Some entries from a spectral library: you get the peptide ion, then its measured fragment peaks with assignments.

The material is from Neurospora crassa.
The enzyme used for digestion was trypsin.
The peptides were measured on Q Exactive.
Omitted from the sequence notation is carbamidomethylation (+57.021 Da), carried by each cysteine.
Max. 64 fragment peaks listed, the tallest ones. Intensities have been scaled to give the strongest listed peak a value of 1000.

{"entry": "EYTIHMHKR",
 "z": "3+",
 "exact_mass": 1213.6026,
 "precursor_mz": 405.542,
 "msms": [[136.076, 1000, "imm. Y"], [354.689, 942, "y5++"], [110.071, 856, "imm. H"], [247.108, 689], [571.313, 665, "y4+"], [175.119, 477, "y1+"], [129.102, 447], [440.273, 412, "y3+"], [708.373, 374, "y5+"], [187.144, 371], [223.155, 315, "int. IH-CO"], [695.335, 314], [157.133, 275], [251.150, 267, "int. IH"], [202.086, 200], [265.118, 198, "a2+"], [269.107, 194, "int. HM"], [193.108, 184], [266.160, 176, "int. HK"], [147.113, 168], [303.213, 162, "y2+"], [315.128, 146], [381.212, 139], [218.149, 137], [607.273, 127], [352.197, 117, "int. TIH"], [388.155, 114], [130.086, 112], [461.756, 110, "y7++"], [101.071, 108], [496.240, 106], [166.061, 100], [102.055, 100, "a1+"], [407.156, 68], [185.128, 67], [241.110, 63, "int. HM-CO"], [709.367, 63], [411.234, 59, "y6++"], [220.640, 59, "y3++"], [244.092, 57], [624.298, 53], [397.199, 51, "int. MHK"], [138.066, 47], [115.087, 43], [443.228, 43], [107.049, 43], [169.133, 40], [376.147, 40, "b3-H2O+"], [200.103, 39], [275.102, 39, "b2-H2O+"], [606.288, 37], [286.158, 36, "y4++"], [423.242, 35, "y3-NH3+"], [286.188, 35, "y2-NH3+"], [691.345, 35, "y5-NH3+"], [334.186, 34, "int. TIH-H2O"], [390.129, 32], [119.049, 30], [360.643, 30], [155.082, 28], [142.712, 28], [154.939, 27], [202.446, 25], [224.450, 24]]}
Reliability: 0.99

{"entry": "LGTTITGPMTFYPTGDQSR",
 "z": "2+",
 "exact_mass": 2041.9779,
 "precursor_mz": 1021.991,
 "msms": [[760.357, 1000, "y7+"], [355.197, 677, "b4-H2O+"], [390.209, 552, "y3+"], [337.187, 525], [923.422, 404, "y8+"], [1456.651, 400, "y13+"], [1399.631, 365, "y12+"], [1557.700, 357, "y14+"], [1070.489, 257, "y9+"], [254.149, 254, "b3-H2O+"], [242.113, 229], [311.171, 224], [1171.537, 212, "y10+"], [175.119, 206, "y1+"], [129.102, 192], [185.092, 190], [224.103, 182], [215.138, 178, "int. TI"], [440.286, 170], [438.235, 165], [272.160, 157, "b3+"], [219.116, 154], [933.465, 152], [468.282, 146, "b5-H2O+"], [187.144, 146, "int. TI-CO"], [450.274, 145], [171.113, 136, "b2+"], [458.297, 134], [373.211, 131, "b4+"], [120.081, 119, "imm. F"], [456.247, 115], [298.176, 110, "int. TTI-H2O"], [197.128, 108, "int. TI-H2O"], [327.202, 106], [329.182, 104], [423.259, 99], [743.331, 96, "y7-NH3+"], [495.259, 94], [551.321, 92], [167.081, 89], [310.175, 88], [906.401, 88, "y8-NH3+"], [1401.615, 82], [562.253, 78, "y5+"], [247.110, 78], [345.212, 77, "a4+"], [422.274, 76], [159.076, 76, "int. GT"], [412.218, 75], [110.071, 74], [513.264, 70], [227.175, 69], [312.137, 68], [317.191, 68], [340.223, 66], [1046.538, 66], [136.075, 66, "imm. Y"], [663.300, 66, "y6+"], [227.138, 66], [256.128, 65, "int. TGP"], [477.235, 65], [1303.580, 64], [316.186, 64, "int. TTI"], [420.224, 64]]}
Reliability: 0.99

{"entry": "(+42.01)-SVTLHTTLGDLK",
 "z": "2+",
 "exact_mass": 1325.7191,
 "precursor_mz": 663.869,
 "msms": [[110.072, 1000, "imm. H"], [129.102, 885, "y1-H2O+"], [147.113, 819, "y1+"], [260.196, 677, "y2+"], [312.155, 620, "b3-H2O+"], [120.081, 529], [211.107, 430, "b2-H2O+"], [130.086, 412, "y1-NH3+"], [331.198, 409], [173.128, 319], [136.076, 269], [229.118, 261, "b2+"], [201.123, 260, "a2+"], [330.166, 256, "b3+"], [197.103, 253], [183.149, 232], [175.119, 221], [747.424, 213, "y7+"], [177.102, 207], [625.295, 199], [239.114, 199, "int. HT"], [884.484, 197, "y8+"], [211.143, 188], [738.375, 187], [425.240, 178, "b4-H2O+"], [244.166, 178], [205.097, 169], [286.140, 161, "int. LGD"], [197.129, 161, "int. TL-H2O"], [839.419, 160], [1112.566, 141], [580.309, 137, "b5+"], [183.113, 136], [274.119, 136], [646.378, 136, "y6+"], [607.283, 124], [1067.540, 124, "b10+"], [215.139, 114, "int. TL"], [494.262, 112], [242.186, 107, "y2-H2O+"], [442.743, 104, "y8++"], [681.359, 102, "b6+"], [251.150, 99, "int. LH"], [171.092, 99], [187.144, 93, "int. TL-CO"], [243.109, 93], [545.333, 92, "y5+"], [352.197, 92, "int. TLH"], [225.098, 91], [720.368, 91], [921.471, 91], [101.071, 90], [159.092, 88], [234.145, 87], [292.128, 86], [144.081, 85], [866.474, 84, "y8-H2O+"], [433.738, 82, "y8-H2O++"], [235.106, 81], [339.164, 81], [195.088, 81], [432.246, 80, "y4+"], [599.374, 80], [169.133, 79]]}
Reliability: 0.99

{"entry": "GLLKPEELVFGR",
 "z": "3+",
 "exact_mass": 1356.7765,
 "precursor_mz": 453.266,
 "msms": [[379.208, 1000, "y3+"], [129.102, 889], [143.118, 755, "a2+"], [478.276, 703, "y4+"], [302.218, 543], [120.081, 510, "imm. F"], [136.076, 492], [946.495, 374, "y8+"], [175.119, 324, "y1+"], [356.145, 292, "int. PEE"], [720.415, 273], [627.382, 269], [767.430, 247, "b7+"], [249.159, 247], [161.128, 230], [232.140, 205, "y2+"], [617.281, 193], [157.097, 183], [591.361, 181, "y5+"], [227.103, 180, "int. PE"], [286.139, 171], [362.182, 165, "y3-NH3+"], [469.230, 151, "int. PEEL"], [489.223, 150], [158.092, 146, "y1-NH3+"], [171.112, 144, "b2+"], [276.101, 141], [144.102, 136], [721.428, 130], [399.222, 128], [573.356, 127], [215.114, 123, "y2-NH3+"], [597.324, 123], [242.186, 123, "int. LK"], [199.107, 117, "int. PE-CO"], [274.212, 115], [484.238, 108, "int. KPEE"], [417.246, 108, "int. LVFG"], [172.072, 107], [199.180, 103, "int. LL-CO"], [226.118, 101], [371.228, 100], [227.175, 100, "int. LL"], [473.753, 96, "y8++"], [326.169, 90], [314.194, 90], [102.055, 89, "imm. E"], [185.164, 88], [217.133, 87], [183.149, 86], [600.254, 85], [702.384, 82, "y6-H2O+"], [530.327, 81], [880.503, 80, "b8+"], [730.363, 80], [127.050, 79], [219.149, 77], [849.439, 73, "y7+"], [115.087, 73], [460.275, 72], [185.091, 71], [159.091, 66], [284.195, 65, "b3+"], [245.128, 65]]}
Reliability: 0.99

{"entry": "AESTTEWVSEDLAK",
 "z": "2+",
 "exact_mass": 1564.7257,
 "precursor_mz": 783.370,
 "msms": [[1089.567, 1000], [364.234, 779], [201.087, 684, "b2+"], [110.072, 648], [662.335, 617, "y6+"], [173.092, 585, "a2+"], [120.081, 430], [276.134, 423], [761.405, 409, "y7+"], [390.177, 393], [947.484, 389, "y8+"], [129.102, 343, "y1-H2O+"], [147.113, 300, "y1+"], [218.149, 282, "y2+"], [251.150, 275], [331.234, 201, "y3+"], [175.120, 198], [223.155, 194], [130.086, 182, "y1-NH3+"], [155.081, 178], [537.243, 164], [102.055, 162, "imm. E"], [332.110, 158, "int. SED"], [1076.522, 156, "y9+"], [159.092, 156, "imm. W"], [171.076, 155], [262.119, 148], [446.262, 140, "y4+"], [270.107, 138, "b3-H2O+"], [254.114, 134], [136.076, 133], [185.091, 133], [1202.662, 130], [231.097, 127], [272.124, 123], [1177.565, 120, "y10+"], [284.160, 120], [509.250, 119], [507.289, 117], [575.299, 116, "y5+"], [361.186, 110], [373.150, 109], [288.118, 108, "b3+"], [762.398, 107], [1091.564, 105], [417.180, 98, "int. TEW"], [165.102, 98], [477.316, 97], [226.119, 97], [392.229, 94], [445.194, 90, "int. SEDL"], [921.515, 90], [418.174, 90], [346.224, 88], [401.165, 87], [383.155, 87], [274.187, 85], [393.247, 84], [101.071, 83], [371.154, 81, "b4-H2O+"], [1027.542, 81], [234.123, 81], [258.160, 78], [516.229, 78]]}
Reliability: 0.99